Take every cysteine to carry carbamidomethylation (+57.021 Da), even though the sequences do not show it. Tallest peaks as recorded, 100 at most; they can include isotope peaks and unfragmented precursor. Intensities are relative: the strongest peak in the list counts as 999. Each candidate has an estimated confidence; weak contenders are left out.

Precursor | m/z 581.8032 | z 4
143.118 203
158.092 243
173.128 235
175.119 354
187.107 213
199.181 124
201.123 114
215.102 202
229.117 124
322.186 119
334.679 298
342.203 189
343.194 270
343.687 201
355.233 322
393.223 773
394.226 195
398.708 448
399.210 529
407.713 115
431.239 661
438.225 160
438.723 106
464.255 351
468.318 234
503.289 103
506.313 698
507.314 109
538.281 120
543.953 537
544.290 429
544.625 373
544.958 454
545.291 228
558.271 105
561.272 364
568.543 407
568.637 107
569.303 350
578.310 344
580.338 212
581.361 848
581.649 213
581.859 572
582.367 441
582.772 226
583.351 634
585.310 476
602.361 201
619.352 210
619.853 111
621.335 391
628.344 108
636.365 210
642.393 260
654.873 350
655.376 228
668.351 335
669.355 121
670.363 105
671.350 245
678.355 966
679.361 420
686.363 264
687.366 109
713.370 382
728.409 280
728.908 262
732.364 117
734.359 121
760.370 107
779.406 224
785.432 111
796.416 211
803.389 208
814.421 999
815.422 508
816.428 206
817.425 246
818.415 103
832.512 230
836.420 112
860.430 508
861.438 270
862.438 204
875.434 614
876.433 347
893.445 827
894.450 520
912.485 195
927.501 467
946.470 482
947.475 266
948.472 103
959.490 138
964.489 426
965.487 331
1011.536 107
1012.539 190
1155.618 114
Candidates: {"(ac)-M(ox)HPLPGTQLLDVAGGTGDIAFR": "fairly confident, 90%"}
Modified residues: acetylation on the N-terminus and oxidation on M1
Elemental formula: C102H162N28O32S
Calculated monoisotopic mass: 2323.1631 Da
Precursor error: +8.9 ppm
Matched intensity: 33%
Bonds covered: 11 of 21
From protein: 2-methoxy-6-polyprenyl-1,4-benzoquinol methylase, mitochondrial (COQ5, Q5HYK3)
Location: 102-123
Organism: Homo sapiens
Measured neutral mass: 2323.184 Da
Order not shown by the fragments: M1-G6, T7-V12
Fragment annotation: 158.09 y1-NH3+, 175.12 y1+, 322.19 y2+, 342.20 LLD internal, 343.19 TQL internal, 355.23 QLL internal, 393.22 y3+, 394.23 y3+ 13C, 438.23 y9-H2O++, 438.72 y9-H2O++ 13C, 506.31 y4+, 507.31 y4+ 13C, 621.34 y5+, 678.36 y6+, 679.36 y6+ 13C, 779.41 y7+, 817.43 y16++, 818.42 y8-H2O+, 836.42 y8+, 875.43 y9-H2O+, 876.43 y9-H2O+ 13C, 893.45 y9+, 894.45 y9+ 13C, 946.47 y10-H2O+, 947.48 y10-H2O+ 13C, 948.47 y10-H2O+ 13C2, 964.49 y10+, 965.49 y10+ 13C

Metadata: The sample under study is from Homo sapiens. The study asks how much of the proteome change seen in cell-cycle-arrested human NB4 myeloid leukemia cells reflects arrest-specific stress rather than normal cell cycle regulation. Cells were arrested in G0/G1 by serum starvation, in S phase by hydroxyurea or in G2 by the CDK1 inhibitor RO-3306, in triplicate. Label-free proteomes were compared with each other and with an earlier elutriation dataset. Sample details: strain: NB4; material: cells; medium: RPMI-1640; method: label-free nanoLC-MS/MS, Q Exactive, Top10 HCD. The protease here was trypsin. Peptides were fragmented with HCD.